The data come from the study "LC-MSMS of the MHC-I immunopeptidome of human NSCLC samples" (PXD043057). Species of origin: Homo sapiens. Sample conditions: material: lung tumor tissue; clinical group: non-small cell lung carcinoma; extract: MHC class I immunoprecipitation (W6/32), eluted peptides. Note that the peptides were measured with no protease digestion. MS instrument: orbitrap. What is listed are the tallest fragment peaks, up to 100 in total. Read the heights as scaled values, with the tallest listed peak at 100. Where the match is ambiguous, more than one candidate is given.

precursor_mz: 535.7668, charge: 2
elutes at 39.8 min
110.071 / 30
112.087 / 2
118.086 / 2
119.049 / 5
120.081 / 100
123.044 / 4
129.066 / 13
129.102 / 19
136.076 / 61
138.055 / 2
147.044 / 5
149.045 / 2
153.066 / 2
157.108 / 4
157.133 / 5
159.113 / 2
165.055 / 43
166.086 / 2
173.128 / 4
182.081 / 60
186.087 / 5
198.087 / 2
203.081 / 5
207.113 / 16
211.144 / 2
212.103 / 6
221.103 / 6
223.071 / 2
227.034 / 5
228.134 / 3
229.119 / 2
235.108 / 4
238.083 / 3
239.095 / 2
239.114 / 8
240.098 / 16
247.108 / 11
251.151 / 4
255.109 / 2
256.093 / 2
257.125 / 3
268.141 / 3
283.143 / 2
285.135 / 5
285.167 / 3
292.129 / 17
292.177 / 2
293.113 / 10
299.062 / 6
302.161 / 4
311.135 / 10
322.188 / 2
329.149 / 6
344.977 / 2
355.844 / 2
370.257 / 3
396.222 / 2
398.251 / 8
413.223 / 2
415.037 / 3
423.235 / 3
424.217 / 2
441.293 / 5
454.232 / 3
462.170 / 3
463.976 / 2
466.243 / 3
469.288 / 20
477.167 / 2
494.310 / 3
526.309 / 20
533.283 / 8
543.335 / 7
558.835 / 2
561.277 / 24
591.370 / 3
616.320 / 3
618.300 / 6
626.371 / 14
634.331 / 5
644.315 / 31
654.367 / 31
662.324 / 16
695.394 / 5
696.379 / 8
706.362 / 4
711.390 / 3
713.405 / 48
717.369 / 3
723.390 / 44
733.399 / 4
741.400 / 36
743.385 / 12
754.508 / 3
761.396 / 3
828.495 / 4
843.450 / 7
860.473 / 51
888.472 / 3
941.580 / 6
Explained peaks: 136.08 = imm Y | 182.08 = y1 | 644.32 = b6-H2O | 110.07 = imm H | 561.28 = b5 | 292.13 = y2-H2O | 662.32 = b6 | 240.10 = b2 | 743.39 = b7-H2O | 311.14 = b3 | 293.11 = y2-NH3 | 533.28 = a5 | 212.10 = a2 | 634.33 = a6 | 733.40 = a7 | 761.40 = b7 | 466.24 = internal-HTVQ | 423.24 = internal-ALHT | 322.19 = internal-ALH | 424.22 = b4 | 396.22 = a4 | 223.07 = b2-NH3 | 283.14 = a3
Rank 1: [-17.0265]-QQALHTVQY
ID confidence: 0.99
Modified residues: cyclisation to pyroglutamate on the N-terminus
Chemical formula: C48H71N13O15
Monoisotopic mass: 1069.5193 Da
Mass error: -0.2 ppm
Intensity explained: 32%
Bonds covered: 7 of 8
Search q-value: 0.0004
Protein match: Nucleoporin NUP188 (NUP188, Q5SRE5)
Probably mixed in: RQLAGQSFY [z=2] - 285.17 = b2 | 329.15 = y2 | 398.25 = b3 | 469.29 = b4 | 526.31 = b5 | 654.37 = b6 | 741.40 = b7 | 888.47 = b8